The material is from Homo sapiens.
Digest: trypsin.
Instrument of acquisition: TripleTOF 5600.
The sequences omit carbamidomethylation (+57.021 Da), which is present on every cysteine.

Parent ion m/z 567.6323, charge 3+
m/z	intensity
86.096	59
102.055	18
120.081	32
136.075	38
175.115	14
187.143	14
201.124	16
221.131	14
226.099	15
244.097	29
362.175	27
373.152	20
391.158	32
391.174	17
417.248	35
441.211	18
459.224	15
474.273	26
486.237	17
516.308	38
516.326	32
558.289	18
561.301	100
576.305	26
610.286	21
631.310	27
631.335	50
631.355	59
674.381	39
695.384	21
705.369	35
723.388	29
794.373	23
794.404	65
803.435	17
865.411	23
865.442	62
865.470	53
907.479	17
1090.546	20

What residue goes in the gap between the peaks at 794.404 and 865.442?
The observed gap, 71.038, agrees with the residue mass of alanine (A), 71.037.

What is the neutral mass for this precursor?
1699.875 Da; that is (m/z − 1.00728) times 3.

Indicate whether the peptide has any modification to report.
None.

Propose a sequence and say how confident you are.
ITFVDFIAYDVLER
Confidence in the match: 99%

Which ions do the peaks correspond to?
{"86.096": "immonium L/I", "102.055": "immonium E", "120.081": "immonium F", "136.075": "immonium Y", "175.115": "y_1", "187.143": "a_2", "417.248": "y_3", "516.308": "y_4", "558.289": "b_5-H2O", "576.305": "b_5", "631.335": "y_5", "705.369": "b_6-H2O", "794.404": "y_6", "865.442": "y_7", "907.479": "b_8"}

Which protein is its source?
Glutathione S-transferase Mu 2 (GSTM2, P28161), residues 153 to 166.